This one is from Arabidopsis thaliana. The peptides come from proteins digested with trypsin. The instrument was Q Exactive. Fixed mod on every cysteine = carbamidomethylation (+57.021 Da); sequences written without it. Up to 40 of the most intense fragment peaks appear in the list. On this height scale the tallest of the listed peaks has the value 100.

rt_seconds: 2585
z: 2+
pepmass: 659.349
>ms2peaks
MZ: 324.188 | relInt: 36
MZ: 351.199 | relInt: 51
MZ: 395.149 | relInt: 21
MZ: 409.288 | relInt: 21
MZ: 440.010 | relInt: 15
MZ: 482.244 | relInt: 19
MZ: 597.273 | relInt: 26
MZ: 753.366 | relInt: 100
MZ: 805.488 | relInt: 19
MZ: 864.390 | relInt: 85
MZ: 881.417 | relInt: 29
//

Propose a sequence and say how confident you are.
#1 (pyro)-QVLIQGVDMFGK (very strong)

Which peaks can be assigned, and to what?
y3 (351.199), y4 (482.244), y5 (597.273), y7 (753.366), y8 (881.417), b3 (324.188), y8-NH3 (864.390)